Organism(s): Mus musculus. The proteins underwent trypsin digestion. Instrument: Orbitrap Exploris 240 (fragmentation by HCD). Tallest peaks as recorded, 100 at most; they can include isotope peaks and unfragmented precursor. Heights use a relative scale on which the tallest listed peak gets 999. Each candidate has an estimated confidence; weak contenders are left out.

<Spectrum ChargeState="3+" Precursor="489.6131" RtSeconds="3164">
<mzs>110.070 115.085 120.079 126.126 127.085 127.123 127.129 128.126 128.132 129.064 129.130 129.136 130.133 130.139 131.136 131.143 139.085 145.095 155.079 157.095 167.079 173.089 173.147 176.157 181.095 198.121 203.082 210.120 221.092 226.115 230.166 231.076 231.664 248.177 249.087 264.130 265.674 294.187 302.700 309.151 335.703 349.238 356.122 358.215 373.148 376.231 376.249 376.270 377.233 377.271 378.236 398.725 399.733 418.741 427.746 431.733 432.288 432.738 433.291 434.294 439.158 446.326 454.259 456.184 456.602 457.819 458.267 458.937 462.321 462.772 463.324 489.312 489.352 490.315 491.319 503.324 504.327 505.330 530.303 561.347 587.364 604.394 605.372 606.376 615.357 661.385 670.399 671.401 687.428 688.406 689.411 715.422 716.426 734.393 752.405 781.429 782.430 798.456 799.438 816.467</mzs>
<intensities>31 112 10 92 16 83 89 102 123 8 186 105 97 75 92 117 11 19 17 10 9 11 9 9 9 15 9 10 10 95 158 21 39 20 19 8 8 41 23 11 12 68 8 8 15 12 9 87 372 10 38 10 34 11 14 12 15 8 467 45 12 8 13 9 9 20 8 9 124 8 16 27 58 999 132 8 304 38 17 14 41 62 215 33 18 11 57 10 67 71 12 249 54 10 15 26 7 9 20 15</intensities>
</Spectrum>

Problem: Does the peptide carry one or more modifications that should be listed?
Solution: Yes, report a TMT 6/10/11-plex tag on the N-terminus, oxidation on M5 and a TMT 6/10/11-plex tag on K9.

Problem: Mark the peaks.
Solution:
376.270 y1
433.291 y2
504.327 y3
605.372 y4
752.405 y5
377.233 b1
587.364 b3
715.422 b4
294.187 y4-H2O^2
688.406 y5-CH4SO
734.393 y5-H2O
816.467 y6-CH4SO
431.733 y6-H2O^2
798.456 b5-CH4SO
349.238 a1
462.321 a2
687.428 a4
129.064 AG internal
145.095 TA-CO internal
155.079 TA-H2O internal
173.089 TA internal
198.121 PQ-CO internal
221.092 M(ox)T-CO internal
226.115 PQ internal
231.076 M(ox)T-H2O internal
249.087 M(ox)T internal
373.148 PQM(ox) internal
120.079 imm(F)
230.166 whole tag
126.126 reporter ion
127.123 reporter ion
127.129 reporter ion
128.126 reporter ion
128.132 reporter ion
129.130 reporter ion
129.136 reporter ion
130.133 reporter ion
130.139 reporter ion
131.136 reporter ion
131.143 reporter ion
377.271 y1 M+1
378.236 b1 M+1
434.294 y2 M+1
463.324 a2 M+1
505.330 y3 M+1
606.376 y4 M+1
689.411 y5-CH4SO M+1
716.426 b4 M+1

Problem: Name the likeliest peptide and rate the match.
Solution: {"(tmt)-FIPQM(ox)TAGK(tmt)": "99%"}